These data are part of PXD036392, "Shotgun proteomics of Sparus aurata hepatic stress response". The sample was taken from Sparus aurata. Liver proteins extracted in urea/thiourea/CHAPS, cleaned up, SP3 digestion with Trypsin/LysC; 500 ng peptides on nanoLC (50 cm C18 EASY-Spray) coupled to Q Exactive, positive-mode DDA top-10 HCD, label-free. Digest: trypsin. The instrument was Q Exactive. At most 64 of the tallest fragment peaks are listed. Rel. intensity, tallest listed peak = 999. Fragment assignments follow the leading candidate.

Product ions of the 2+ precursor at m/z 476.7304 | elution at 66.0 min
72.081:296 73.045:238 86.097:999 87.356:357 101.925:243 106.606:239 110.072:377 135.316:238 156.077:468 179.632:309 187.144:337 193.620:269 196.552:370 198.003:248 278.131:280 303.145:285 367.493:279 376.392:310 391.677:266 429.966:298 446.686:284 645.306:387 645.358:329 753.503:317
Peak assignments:
156.077,y1
303.145,y2
86.097,imm. L/I
110.072,imm. H
Peptide: GTLQSYFH (90%)
Mods: none; Formula: C44H61N11O13; Share of listed intensity explained: 27%; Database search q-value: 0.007; Organism: Sparus aurata; Order taken from the database: G1-Y6